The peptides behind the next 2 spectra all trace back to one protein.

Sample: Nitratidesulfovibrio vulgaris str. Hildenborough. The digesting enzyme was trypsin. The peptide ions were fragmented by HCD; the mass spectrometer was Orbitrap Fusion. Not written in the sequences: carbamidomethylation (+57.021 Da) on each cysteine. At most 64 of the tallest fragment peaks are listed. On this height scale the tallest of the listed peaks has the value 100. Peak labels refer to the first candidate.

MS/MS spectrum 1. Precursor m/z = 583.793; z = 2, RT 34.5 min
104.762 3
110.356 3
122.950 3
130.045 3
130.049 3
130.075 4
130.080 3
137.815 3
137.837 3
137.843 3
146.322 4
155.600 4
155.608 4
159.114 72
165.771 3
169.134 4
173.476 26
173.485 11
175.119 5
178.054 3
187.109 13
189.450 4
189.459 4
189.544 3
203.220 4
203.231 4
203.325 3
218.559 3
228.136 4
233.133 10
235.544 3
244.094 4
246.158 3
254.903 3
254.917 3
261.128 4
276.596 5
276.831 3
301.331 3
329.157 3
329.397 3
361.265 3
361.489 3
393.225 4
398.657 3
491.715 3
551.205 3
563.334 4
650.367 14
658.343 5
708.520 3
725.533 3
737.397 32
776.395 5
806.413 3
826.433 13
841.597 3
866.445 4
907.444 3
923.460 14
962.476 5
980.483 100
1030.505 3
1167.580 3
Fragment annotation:
y1	175.119
y2	246.158
y3	393.225
y5	563.334
y6	650.367
y7	737.397
y8	866.445
y9	923.460
y10	980.483
b2	187.109
y10-H2O	962.476
a2	159.114
int. GGE	244.094
Sequence: SVGGESSAVFAR (confidence 99%)

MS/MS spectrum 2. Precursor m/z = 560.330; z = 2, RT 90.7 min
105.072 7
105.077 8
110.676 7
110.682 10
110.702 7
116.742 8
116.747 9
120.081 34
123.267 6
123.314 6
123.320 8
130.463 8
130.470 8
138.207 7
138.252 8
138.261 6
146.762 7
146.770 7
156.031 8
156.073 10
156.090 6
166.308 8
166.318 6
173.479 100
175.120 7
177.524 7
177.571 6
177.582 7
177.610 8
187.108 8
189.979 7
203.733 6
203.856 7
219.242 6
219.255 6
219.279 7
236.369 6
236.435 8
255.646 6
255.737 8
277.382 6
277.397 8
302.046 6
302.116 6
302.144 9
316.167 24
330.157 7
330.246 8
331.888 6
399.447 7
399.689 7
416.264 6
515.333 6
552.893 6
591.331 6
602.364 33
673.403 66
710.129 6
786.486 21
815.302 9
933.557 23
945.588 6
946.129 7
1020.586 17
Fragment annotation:
y1	175.120
y3	416.264
y4	515.333
y5	602.364
y6	673.403
y7	786.486
y8	933.557
y9	1020.586
b2	187.108
b3-H2O	316.167
F immonium	120.081
Sequence: VSFLASVLQR (confidence 99%)

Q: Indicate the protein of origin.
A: Phosphoenolpyruvate synthase (DVU_2739, Q727W5).

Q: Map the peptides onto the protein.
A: VSFLASVLQR (659-668), SVGGESSAVFAR (773-784).

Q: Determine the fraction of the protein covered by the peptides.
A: The peptides include 22 of the 945 residues of the protein (2%).